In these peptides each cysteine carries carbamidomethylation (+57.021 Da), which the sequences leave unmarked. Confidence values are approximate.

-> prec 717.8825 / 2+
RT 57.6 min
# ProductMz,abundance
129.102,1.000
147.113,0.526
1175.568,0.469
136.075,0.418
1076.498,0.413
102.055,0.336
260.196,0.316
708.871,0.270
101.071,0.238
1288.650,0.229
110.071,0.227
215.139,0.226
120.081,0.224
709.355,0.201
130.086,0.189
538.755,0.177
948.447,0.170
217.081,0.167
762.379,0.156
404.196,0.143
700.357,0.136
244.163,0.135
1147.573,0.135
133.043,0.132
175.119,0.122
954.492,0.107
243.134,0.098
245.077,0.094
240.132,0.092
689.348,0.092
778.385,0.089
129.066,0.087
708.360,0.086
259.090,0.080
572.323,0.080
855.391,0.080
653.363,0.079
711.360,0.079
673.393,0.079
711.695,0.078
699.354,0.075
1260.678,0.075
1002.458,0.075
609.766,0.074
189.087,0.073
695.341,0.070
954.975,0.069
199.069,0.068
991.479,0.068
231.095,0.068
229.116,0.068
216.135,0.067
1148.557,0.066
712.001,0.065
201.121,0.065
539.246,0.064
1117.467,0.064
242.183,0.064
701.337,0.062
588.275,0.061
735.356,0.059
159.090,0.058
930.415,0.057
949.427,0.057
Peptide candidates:
1. ELFRTDGEQVLK	more likely than not, 80%
2. EIFRTDGEQVLK	less likely, 15%
Precursor neutral mass: 1433.750 Da
Peak identities for the leading candidate: {"129.102": "y_1-H2O", "147.113": "y_1", "1175.568": "b_10", "1076.498": "b_9", "102.055": "a_1", "260.196": "y_2", "708.871": "precursor-H2O++", "101.071": "imm Q", "1288.650": "b_11", "215.139": "a_2", "120.081": "imm F", "130.086": "y_1-NH3", "538.755": "b_9++", "948.447": "b_8", "217.081": "int(TD)", "762.379": "b_6", "1147.573": "a_10", "243.134": "b_2", "653.363": "y_11++", "673.393": "y_6", "189.087": "int(TD-CO)", "199.069": "int(TD-H2O)"}

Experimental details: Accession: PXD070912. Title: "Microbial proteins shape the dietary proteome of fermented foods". Proteolysis was carried out with trypsin. Instrument: Orbitrap Exploris 480, HCD.